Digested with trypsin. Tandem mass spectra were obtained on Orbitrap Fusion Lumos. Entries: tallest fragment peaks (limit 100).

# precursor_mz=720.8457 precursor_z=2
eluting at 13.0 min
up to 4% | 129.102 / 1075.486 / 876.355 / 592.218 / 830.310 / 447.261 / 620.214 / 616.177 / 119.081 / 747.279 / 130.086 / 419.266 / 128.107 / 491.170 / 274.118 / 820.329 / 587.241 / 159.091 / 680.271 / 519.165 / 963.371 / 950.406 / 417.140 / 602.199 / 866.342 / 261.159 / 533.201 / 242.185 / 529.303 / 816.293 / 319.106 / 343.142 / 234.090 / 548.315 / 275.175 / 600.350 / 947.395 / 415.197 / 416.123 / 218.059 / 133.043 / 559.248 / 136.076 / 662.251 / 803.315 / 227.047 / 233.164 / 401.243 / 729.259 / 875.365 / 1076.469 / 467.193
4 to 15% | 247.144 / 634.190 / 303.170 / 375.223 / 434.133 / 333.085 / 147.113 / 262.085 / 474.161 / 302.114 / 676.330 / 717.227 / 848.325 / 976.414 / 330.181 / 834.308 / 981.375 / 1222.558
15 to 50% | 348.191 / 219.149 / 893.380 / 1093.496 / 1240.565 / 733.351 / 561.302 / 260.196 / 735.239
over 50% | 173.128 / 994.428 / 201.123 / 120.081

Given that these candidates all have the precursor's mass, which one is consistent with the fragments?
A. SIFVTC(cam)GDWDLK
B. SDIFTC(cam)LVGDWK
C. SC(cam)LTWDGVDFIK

SIFVTC(cam)GDWDLK, candidate A.

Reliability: confident
Assignments: {"120.08": "imm(F)", "129.10": "y1-H2O", "130.09": "y1-NH3", "133.04": "imm(C(cam))", "147.11": "y1", "159.09": "imm(W)", "173.13": "a2", "201.12": "b2", "218.06": "internal-C(cam)G", "219.15": "internal-FV-CO", "233.16": "internal-IF-CO", "234.09": "internal-TC(cam)-CO", "242.19": "y2-H2O", "247.14": "internal-FV", "260.20": "y2", "261.16": "internal-IF", "262.09": "internal-TC(cam)", "274.12": "internal-DW-CO", "302.11": "internal-DW", "319.11": "internal-TC(cam)G", "330.18": "b3-H2O", "333.09": "internal-C(cam)GD", "348.19": "b3", "375.22": "y3", "415.20": "internal-WDL", "417.14": "internal-DWD", "419.27": "a4", "434.13": "internal-TC(cam)GD", "447.26": "b4", "474.16": "internal-GDWD", "519.17": "internal-C(cam)GDW", "561.30": "y4", "676.33": "y5", "733.35": "y6", "875.37": "y7-H2O", "876.36": "y7-NH3", "893.38": "y7", "976.41": "y8-H2O", "994.43": "y8", "1075.49": "y9-H2O", "1076.47": "y9-NH3", "1093.50": "y9", "1222.56": "y10-H2O", "1240.57": "y10"}